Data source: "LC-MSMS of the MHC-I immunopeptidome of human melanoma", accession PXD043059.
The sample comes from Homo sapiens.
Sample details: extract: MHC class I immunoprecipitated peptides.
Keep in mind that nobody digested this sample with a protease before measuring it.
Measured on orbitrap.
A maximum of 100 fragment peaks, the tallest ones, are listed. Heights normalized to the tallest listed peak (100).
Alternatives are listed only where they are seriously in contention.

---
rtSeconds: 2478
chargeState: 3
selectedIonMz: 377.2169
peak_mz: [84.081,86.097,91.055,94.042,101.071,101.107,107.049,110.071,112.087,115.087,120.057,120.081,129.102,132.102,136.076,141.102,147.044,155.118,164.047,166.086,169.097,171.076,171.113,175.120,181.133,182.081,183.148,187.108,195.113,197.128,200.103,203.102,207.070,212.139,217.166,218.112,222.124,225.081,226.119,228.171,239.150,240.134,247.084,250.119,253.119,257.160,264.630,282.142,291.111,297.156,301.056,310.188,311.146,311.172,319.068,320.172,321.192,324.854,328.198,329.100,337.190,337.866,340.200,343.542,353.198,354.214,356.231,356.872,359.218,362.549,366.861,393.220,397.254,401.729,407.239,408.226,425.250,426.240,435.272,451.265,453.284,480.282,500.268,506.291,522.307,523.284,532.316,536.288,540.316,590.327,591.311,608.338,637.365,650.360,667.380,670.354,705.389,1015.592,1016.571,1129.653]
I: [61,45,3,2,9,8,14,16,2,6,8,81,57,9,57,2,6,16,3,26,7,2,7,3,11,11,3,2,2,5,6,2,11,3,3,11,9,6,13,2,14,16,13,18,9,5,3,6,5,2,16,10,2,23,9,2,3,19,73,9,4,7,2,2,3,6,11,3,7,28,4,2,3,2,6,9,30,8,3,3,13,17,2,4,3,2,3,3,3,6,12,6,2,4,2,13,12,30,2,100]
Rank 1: KQAPPQKVSF
Conf.: 99%
Could also be: -
Elemental formula: C52H84N14O14
Calculated mass: 1128.6291 Da
Mass error: -0.2 ppm
Intensity explained: 41%
Fragment matches: b2-H2O++ = 120.081 | b3 = 328.198 | imm(K-NH3) = 84.081 | b4 = 425.250 | y1 = 166.086 | b3-NH3 = 311.172 | y4 = 480.282 | b2-NH3 = 240.134 | b2-H2O = 239.150 | internal PQKV = 453.284 | y6 = 705.389 | y5-NH3 = 591.311 | internal QKV = 356.231 | b3-H2O = 310.188 | imm(Q) = 101.071 | y2 = 253.119 | b4-NH3 = 408.226 | a1 = 101.107 | b4-H2O = 407.239 | y5 = 608.338 | internal PQK = 354.214 | y5-H2O = 590.327 | b2 = 257.160 | b6 = 650.360 | internal PQKVS = 540.316 | a4 = 397.254 | b5 = 522.307 | y6++ = 353.198 | internal PPQK = 451.265 | internal QAP = 297.156 | y7++ = 401.729 | internal PPQKVS = 637.365